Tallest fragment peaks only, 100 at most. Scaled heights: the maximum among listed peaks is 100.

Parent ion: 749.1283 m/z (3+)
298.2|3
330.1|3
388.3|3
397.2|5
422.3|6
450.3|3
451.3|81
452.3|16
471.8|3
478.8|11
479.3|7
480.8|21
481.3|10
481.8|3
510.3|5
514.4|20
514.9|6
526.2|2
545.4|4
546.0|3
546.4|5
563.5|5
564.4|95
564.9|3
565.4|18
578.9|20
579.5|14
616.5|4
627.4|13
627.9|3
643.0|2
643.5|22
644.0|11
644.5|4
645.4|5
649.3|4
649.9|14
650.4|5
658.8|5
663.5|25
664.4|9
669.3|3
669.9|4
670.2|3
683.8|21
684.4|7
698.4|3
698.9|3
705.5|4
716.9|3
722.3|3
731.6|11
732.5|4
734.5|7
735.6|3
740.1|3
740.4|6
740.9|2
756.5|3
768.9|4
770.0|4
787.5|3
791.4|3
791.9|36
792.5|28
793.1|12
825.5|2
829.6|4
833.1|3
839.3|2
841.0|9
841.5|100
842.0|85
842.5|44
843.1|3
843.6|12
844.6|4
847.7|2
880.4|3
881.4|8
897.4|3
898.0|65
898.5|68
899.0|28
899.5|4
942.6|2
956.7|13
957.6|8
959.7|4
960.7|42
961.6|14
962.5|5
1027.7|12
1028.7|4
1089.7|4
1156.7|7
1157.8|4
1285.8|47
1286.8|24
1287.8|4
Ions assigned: y1 = 451.3, y1 M+1 = 452.3, b6++ = 478.8, y6++ = 480.8, b7++ = 514.4, y7++ = 545.4, y2-H2O = 546.4, y2 = 564.4, b8++ = 578.9, b3 = 616.5, b9++ = 643.5, y3 = 663.5, y3 M+1 = 664.4, y4 = 734.5, y4 M+1 = 735.6, b11++ = 756.5, b12++ = 791.9, b5-H2O = 825.5, b13++ = 841.5, b14++ = 898.0, y6-H2O = 942.6, b6 = 956.7, b6 M+1 = 957.6, y6 = 960.7, y6 M+1 = 961.6, b7 = 1027.7, b7 M+1 = 1028.7, y7 = 1089.7, b8 = 1156.7, b8 M+1 = 1157.8, b9 = 1285.8, b9 M+1 = 1286.8
Sequence: [TMTpro]-VLVQVLAEEPEAVLK[TMTpro]
Confidence: 0.99
Other possibilities: none found
Elemental formula: C91[13C]14H179N19[15N]4O29
Theoretical neutral mass: 2244.3590 Da
Precursor error: +1.8 ppm
Share of listed intensity explained: 55%
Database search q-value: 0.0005
Order not shown by the fragments: V1-V3, Q4-L6, P10-E11

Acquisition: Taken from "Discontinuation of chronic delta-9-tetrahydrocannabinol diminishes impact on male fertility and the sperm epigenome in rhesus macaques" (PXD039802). Material from Macaca mulatta was analysed. Proteins were cut into peptides with trypsin. The peptides were measured on Orbitrap Fusion. Fragments were measured at unit resolution, so match them within 0.5 m/z.